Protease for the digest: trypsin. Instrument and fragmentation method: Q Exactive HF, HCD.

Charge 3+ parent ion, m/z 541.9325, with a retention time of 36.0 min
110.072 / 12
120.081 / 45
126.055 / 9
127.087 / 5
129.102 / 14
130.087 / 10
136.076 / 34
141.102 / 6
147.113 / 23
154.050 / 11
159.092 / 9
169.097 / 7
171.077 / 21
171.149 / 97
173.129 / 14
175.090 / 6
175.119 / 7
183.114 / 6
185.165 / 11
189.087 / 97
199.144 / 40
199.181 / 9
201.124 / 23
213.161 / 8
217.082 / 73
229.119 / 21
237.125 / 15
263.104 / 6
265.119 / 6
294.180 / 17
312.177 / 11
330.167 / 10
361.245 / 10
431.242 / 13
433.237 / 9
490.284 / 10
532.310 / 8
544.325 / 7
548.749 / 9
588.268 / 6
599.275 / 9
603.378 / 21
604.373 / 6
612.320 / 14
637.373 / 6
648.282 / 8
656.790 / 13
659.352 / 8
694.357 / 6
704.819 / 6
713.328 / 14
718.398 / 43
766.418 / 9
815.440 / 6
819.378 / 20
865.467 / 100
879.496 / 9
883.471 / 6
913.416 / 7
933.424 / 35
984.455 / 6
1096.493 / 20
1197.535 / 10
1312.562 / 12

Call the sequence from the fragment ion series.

The neutral mass is 1622.776 Da for the 3+ precursor at m/z 541.9325.

Starting from water plus a proton (19.018), the y series reads from the C-terminus:
y1 147.113: +128.095 = K
y2 294.180: +147.067 = F
y3 431.242: +137.062 = H
y4 544.325: +113.083 = L/I
y5 659.352: +115.027 = D
y6 819.378: +160.026 = C(+57.02)
y7 933.424: +114.046 = N
y8 1096.493: +163.069 = Y
y9 1197.535: +101.042 = T
y10 1312.562: +115.027 = D
Step from the last y ion to MH+: 311.22 = residues left unassigned

Combined: [311.22 Da]DTYNC(+57.02)DLHFK. These steps give only the mass of each gap. Any L could be I.

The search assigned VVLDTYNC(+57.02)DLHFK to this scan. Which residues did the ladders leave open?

Gap 311.22 -> VVL (311.221)
Peptide mass: 1622.776 Da (calculated).

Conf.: 99%
Fragment assignments: 110.072 (immonium H), 120.081 (immonium F), 129.102 (y1-H2O+), 130.087 (y1-NH3+), 136.076 (immonium Y), 147.113 (y1+), 171.149 (a2+), 185.165 (internal-VL-CO), 189.087 (internal-DT-CO), 199.144 (b2+), 201.124 (internal-LD-CO), 213.161 (internal-VL), 217.082 (internal-DT), 229.119 (internal-LD), 237.125 (internal-TY-CO), 265.119 (internal-TY), 294.180 (y2+), 330.167 (internal-LDT), 431.242 (y3+), 544.325 (y4+), 548.749 (y8++), 599.275 (y9++), 656.790 (y10++), 659.352 (y5+), 704.819 (y11-NH3++), 713.328 (y11++), 819.378 (y6+), 933.424 (y7+), 1096.493 (y8+), 1197.535 (y9+), 1312.562 (y10+)